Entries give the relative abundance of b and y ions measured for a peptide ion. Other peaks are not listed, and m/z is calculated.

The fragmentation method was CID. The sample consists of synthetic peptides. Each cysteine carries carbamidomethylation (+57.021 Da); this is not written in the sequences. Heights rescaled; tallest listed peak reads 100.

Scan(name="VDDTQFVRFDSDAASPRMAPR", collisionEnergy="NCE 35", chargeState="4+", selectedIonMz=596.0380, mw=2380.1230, peaks=[(526.260,100,"y14+++"),(478.758,98,"y9++"),(710.836,71,"y13++"),(579.788,53,"y11++"),(637.301,32,"y12++"),(612.288,23,"b10++"),(215.103,22,"b2+"),(481.241,22,"b8++"),(805.373,20,"b7+"),(431.177,19,"b4+"),(706.304,17,"b6+"),(536.272,16,"y10++"),(330.130,15,"b3+"),(713.318,15,"b12++"),(443.240,14,"y8++"),(655.804,12,"b11++"),(407.721,7,"y7++"),(554.775,6,"b9++"),(727.403,5,"y6+"),(680.314,4,"b18+++"),(784.355,3,"b14++"),(703.993,3,"b19+++"),(961.474,3,"b8+"),(272.150,2,"y7+++"),(272.172,2,"y2+"),(736.344,2,"b20+++"),(364.205,2,"y6++"),(814.435,2,"y7+"),(827.871,2,"b15++"),(630.350,2,"y5+"),(425.203,1,"y12+++"),(636.634,1,"b17+++"),(343.209,1,"y3+"),(954.448,1,"b17++"),(1108.542,1,"b9+"),(956.509,1,"y9+"),(885.472,1,"y8+"),(175.119,1,"y1+"),(876.397,1,"b16++"),(1223.569,1,"b10+"),(243.139,1,"y6+++"),(319.508,1,"y9+++"),(1055.487,1,"b19++"),(1026.508,1,"y18++"),(1310.601,1,"b11+")])

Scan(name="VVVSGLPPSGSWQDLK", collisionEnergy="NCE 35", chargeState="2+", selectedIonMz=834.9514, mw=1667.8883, peaks=[(1114.553,100,"y10+"),(555.350,28,"b6+"),(557.780,6,"y10++"),(735.883,4,"y14++"),(1284.658,3,"y12+"),(1227.637,3,"y11+"),(1017.500,3,"y9+"),(686.349,2,"y13++"),(1371.690,2,"y13+"),(1522.790,2,"b15+"),(442.266,2,"b5+"),(776.394,1,"y6+"),(689.362,1,"y5+"),(652.403,1,"b7+"),(1294.679,1,"b13+"),(385.245,1,"b4+"),(1166.620,1,"b12+"),(1409.706,1,"b14+"),(509.254,1,"y9++"),(375.224,1,"y3+"),(298.213,1,"b3+"),(503.282,1,"y4+"),(893.509,1,"b10+"),(980.541,1,"b11+"),(749.456,1,"b8+"),(920.447,1,"y8+"),(785.417,1,"y15++"),(642.833,1,"y12++"),(614.322,1,"y11++"),(1470.759,1,"y14+"),(260.197,1,"y2+"),(833.415,1,"y7+"),(1569.827,1,"y15+")])

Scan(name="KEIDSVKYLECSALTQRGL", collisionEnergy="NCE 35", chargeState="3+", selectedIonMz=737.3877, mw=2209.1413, peaks=[(1041.530,100,"y18++"),(687.415,71,"y6+"),(977.009,61,"y17++"),(574.331,58,"y5+"),(862.954,42,"y15++"),(818.916,32,"b14++"),(819.438,32,"y14++"),(672.356,30,"b6+"),(845.484,30,"y8+"),(1005.515,26,"y9+"),(758.452,25,"y7+"),(473.283,17,"y4+"),(762.374,17,"b13++"),(683.340,15,"b11++"),(486.256,14,"b4+"),(769.903,14,"y13++"),(603.324,13,"b10++"),(1134.557,12,"y10+"),(800.451,11,"b7+"),(869.440,10,"b15++"),(371.229,7,"b3+"),(1247.641,7,"y11+"),(624.324,6,"y11++"),(933.469,6,"b16++"),(963.515,6,"b8+"),(573.288,5,"b5+"),(345.224,5,"y3+"),(1076.599,4,"b9+"),(258.145,3,"b2+"),(1011.520,3,"b17++"),(1205.641,3,"b10+"),(482.261,3,"b8++"),(538.803,3,"b9++"),(1410.705,3,"y12+"),(503.261,2,"y9++"),(423.246,1,"y8++"),(1538.800,1,"y13+"),(1637.868,1,"y14+"),(1737.873,1,"b15+"),(1365.672,1,"b11+")])

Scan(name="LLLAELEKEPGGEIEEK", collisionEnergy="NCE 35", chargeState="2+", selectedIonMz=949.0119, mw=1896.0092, peaks=[(858.420,100,"y8+"),(1039.603,49,"b9+"),(1115.558,34,"y10+"),(987.463,26,"y9+"),(1244.600,23,"y11+"),(835.928,21,"y15++"),(1357.685,17,"y12+"),(782.466,11,"b7+"),(779.386,10,"y14++"),(540.339,8,"b5+"),(1621.868,8,"b15+"),(518.282,8,"y4+"),(1486.727,7,"y13+"),(1379.742,7,"b13+"),(910.561,7,"b8+"),(653.423,7,"b6+"),(761.368,6,"y7+"),(1492.826,5,"b14+"),(1557.764,5,"y14+"),(892.470,5,"y16++"),(743.867,4,"y13++"),(704.346,4,"y6+"),(1750.911,3,"b16+"),(405.198,3,"y3+"),(1193.678,3,"b11+"),(340.259,2,"b3+"),(679.346,2,"y12++"),(647.325,2,"y5+"),(690.374,2,"b13++"),(411.297,2,"b4+"),(1136.656,2,"b10+"),(1670.848,2,"y15+"),(1250.699,1,"b12+"),(276.155,1,"y2+"),(875.959,1,"b16++"),(811.438,1,"b15++"),(494.235,1,"y9++"),(597.342,1,"b11++"),(520.305,1,"b9++"),(558.283,1,"y10++"),(1783.932,1,"y16+")])

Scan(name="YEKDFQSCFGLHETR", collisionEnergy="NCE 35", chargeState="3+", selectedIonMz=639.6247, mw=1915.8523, peaks=[(542.268,100,"y4+"),(812.880,79,"y13++"),(748.833,57,"y12++"),(691.320,29,"y11++"),(821.354,27,"b13++"),(553.756,21,"y9++"),(712.374,18,"y6+"),(536.235,16,"b4+"),(276.167,16,"y2+"),(859.442,12,"y7+"),(877.402,10,"y14++"),(617.785,10,"y10++"),(405.209,9,"y3+"),(271.638,8,"y4++"),(756.832,7,"b12++"),(1106.505,7,"y9+"),(811.362,6,"b6+"),(603.250,6,"b9++"),(655.352,6,"y5+"),(510.240,6,"y8++"),(293.113,6,"b2+"),(430.225,5,"y7++"),(356.690,4,"y6++"),(1019.473,4,"y8+"),(1058.425,3,"b8+"),(421.208,3,"b3+"),(683.304,3,"b5+"),(688.303,2,"b11++"),(449.701,2,"b7++"),(871.878,2,"b14++"),(1375.599,2,"b11+"),(406.185,2,"b6++"),(328.180,1,"y5++"),(1205.493,1,"b9+"),(898.394,1,"b7+"),(1262.515,1,"b10+"),(211.108,1,"b3++"),(203.108,1,"y3++"),(1234.563,1,"y10+"),(342.155,1,"b5++")])